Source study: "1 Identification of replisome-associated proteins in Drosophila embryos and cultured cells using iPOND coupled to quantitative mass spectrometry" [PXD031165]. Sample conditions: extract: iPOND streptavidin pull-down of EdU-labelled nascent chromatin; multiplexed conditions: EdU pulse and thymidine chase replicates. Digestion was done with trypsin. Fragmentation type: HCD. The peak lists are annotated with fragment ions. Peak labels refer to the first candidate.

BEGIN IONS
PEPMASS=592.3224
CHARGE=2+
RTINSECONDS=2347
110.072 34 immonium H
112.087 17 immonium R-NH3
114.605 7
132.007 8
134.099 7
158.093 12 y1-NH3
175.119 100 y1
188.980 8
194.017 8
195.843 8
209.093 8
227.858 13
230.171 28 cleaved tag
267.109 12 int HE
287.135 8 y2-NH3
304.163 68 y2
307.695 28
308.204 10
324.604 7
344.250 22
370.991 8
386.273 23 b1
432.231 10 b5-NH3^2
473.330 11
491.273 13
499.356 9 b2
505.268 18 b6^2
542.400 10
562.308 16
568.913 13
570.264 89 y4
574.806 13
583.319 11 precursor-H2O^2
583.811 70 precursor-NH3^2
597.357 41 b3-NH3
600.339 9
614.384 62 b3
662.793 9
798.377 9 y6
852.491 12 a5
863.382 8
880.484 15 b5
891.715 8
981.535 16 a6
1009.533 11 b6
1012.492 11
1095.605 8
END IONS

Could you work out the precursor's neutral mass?
Neutral mass = 2 × (m/z − 1.00728) = 1182.630 Da.

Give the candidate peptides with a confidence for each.
(+229.16)-RIDHEER (prob. 95%)

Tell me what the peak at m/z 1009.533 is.
That peak, m/z 1009.533, is b6: the first 6 residues (RIDHEE), charge 1+.